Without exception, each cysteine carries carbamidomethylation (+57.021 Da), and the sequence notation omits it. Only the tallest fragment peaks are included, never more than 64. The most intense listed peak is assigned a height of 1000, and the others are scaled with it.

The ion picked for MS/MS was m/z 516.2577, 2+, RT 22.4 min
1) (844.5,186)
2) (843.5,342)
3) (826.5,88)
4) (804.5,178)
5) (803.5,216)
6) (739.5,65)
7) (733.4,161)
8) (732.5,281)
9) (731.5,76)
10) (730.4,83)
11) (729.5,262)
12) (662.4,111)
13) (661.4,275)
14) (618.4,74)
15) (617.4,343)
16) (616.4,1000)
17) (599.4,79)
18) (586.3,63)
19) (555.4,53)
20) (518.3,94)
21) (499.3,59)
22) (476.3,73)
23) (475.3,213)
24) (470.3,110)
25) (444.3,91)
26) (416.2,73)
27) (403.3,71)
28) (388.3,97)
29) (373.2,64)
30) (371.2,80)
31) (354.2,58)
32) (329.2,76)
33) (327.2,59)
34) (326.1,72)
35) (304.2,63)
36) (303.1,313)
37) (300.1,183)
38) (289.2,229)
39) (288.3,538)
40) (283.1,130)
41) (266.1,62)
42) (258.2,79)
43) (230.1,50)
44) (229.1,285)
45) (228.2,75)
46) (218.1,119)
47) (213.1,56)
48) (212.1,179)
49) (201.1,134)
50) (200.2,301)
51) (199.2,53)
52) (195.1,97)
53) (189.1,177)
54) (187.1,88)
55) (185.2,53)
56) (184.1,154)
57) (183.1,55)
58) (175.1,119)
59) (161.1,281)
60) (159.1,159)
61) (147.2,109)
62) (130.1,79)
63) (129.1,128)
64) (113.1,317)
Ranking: {"NNAAWWAAK": "99%"}
Modified residues: none
Elemental formula: C48H66N14O12
Mass error: +2.3 ppm
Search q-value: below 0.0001
Organism: Nitrosopumilus maritimus
Measured neutral mass: 1030.501 Da
Order taken from the database: none
Annotation:
* 129.1 = y1-H2O
* 147.2 = y1
* 159.1 = immonium W
* 200.2 = y2-H2O
* 212.1 = b2-NH3
* 218.1 = y2
* 229.1 = b2
* 283.1 = b3-NH3
* 289.2 = y3
* 300.1 = b3
* 354.2 = b4-NH3
* 371.2 = b4
* 475.3 = y4
* 476.3 = y4 isotope
* 661.4 = y5
* 662.4 = y5 isotope
* 732.5 = y6
* 733.4 = y6 isotope
* 803.5 = y7

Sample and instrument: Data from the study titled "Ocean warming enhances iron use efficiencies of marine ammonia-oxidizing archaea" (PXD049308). The origin of the sample is Nitrosopumilus maritimus SCM1. Cleaved with trypsin. Analysis was carried out on Orbitrap Fusion. Fragment m/z values are accurate only to about 0.5.